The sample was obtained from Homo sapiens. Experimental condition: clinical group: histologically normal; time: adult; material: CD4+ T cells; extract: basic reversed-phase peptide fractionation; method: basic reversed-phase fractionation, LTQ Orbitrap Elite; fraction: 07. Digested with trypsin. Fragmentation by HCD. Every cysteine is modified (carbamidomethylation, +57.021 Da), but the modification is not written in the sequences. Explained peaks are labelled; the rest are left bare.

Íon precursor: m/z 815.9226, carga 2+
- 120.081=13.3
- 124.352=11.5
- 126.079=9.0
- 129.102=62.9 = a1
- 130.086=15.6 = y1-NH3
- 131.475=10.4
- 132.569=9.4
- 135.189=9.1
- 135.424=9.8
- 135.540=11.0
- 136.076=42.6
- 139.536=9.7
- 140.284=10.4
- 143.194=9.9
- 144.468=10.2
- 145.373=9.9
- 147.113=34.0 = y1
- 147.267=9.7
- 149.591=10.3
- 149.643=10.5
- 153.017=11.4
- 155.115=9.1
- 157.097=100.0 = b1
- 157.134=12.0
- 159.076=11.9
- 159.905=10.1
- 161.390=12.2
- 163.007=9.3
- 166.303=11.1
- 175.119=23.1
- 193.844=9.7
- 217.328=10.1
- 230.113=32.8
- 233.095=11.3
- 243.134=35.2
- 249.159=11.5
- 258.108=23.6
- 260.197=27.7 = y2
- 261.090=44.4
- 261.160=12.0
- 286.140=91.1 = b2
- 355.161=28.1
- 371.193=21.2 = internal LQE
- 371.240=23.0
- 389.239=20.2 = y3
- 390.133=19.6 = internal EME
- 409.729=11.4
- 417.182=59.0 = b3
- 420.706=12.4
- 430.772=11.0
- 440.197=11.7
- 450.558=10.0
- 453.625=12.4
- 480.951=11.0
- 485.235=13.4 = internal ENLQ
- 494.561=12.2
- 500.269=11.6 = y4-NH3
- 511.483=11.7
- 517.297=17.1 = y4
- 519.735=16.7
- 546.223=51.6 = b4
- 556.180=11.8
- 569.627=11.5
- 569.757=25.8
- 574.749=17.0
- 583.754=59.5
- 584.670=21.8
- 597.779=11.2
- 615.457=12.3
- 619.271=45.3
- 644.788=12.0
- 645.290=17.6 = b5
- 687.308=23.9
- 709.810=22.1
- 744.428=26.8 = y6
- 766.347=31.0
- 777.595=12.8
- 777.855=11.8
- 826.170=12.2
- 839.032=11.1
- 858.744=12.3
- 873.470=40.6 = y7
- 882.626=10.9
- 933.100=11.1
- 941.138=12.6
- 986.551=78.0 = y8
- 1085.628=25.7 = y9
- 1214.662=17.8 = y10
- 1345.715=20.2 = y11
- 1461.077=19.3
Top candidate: [+43.0058]-LEMEVLENLQELK
Match confidence: 99%
PTMs: carbamylation on the N-terminus
Intensity explained: 41%
Backbone bonds with an ion: 11 of 12
From protein: Splicing factor YJU2 (YJU2, Q9BW85)
Location: 146-158
Taxon: Homo sapiens
Residues whose order the peaks leave open: N8-L9